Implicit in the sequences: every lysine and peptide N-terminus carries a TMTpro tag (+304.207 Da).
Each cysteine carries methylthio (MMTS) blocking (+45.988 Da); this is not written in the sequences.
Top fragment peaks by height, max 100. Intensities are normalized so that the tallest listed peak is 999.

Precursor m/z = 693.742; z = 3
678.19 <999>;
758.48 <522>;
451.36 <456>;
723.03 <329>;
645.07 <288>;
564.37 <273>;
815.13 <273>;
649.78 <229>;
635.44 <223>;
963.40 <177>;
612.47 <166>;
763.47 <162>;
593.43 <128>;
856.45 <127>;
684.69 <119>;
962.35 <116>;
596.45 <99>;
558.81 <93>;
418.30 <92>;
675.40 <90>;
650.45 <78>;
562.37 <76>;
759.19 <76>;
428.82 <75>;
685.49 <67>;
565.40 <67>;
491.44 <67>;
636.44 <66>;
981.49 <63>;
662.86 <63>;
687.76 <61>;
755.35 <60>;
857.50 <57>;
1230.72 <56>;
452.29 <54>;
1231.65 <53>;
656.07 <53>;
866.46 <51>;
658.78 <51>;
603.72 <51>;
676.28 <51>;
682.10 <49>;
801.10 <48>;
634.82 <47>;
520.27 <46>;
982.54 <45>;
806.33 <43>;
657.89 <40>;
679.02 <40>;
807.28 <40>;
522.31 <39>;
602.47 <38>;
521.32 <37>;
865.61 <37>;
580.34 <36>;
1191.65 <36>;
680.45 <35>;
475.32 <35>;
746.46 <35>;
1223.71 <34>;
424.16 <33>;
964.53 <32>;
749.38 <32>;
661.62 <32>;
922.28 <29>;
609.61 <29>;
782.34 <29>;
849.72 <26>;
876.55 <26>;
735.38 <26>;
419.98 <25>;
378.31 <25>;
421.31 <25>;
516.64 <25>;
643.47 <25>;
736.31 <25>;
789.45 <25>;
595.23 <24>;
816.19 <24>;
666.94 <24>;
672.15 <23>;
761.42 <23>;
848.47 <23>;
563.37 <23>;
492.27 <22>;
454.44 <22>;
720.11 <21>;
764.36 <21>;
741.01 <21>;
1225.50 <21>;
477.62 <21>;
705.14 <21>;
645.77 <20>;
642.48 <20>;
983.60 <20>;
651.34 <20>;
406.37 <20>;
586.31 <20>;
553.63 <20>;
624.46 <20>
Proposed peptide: EAHLTPYSLQAIK
ID confidence: 99%
Modified residues: only the fixed ones | Theoretical neutral mass: 2078.2021 Da | Bond coverage: 8 of 12 | From protein: Replication factor C subunit 1 (RFC1, P35251) | Location: 1069-1081 | Protein's organism: Homo sapiens | Order not fixed by the main ion series: E1-L4, P6-Y7
Ions assigned: 451.36: y(1) | 452.29: y(1) M+1 | 558.81: b(7)++ | 564.37: y(2) | 565.40: y(2) M+1 | 593.43: b(8)-H2O++ | 612.47: y(8)++ | 635.44: y(3) | 636.44: y(3) M+1 | 649.78: b(9)-H2O++ | 662.86: y(9)++ | 723.03: b(10)++ | 755.35: b(4) | 758.48: b(11)++ | 763.47: y(4) | 764.36: y(4) M+1 | 815.13: b(12)++ | 856.45: b(5) | 857.50: b(5) M+1 | 876.55: y(5) | 1223.71: y(8)

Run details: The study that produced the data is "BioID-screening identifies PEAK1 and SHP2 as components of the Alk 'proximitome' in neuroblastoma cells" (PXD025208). Source species: Homo sapiens. The sample: strain: neuroblastoma cell line expressing inducible ALK-BirA*; material: cells; extract: streptavidin pull-down of biotinylated proteins. Protease for the digest: trypsin. Instrument = Orbitrap Fusion Lumos; fragmentation = CID. Fragment masses are of low resolution, good to about 0.5 m/z.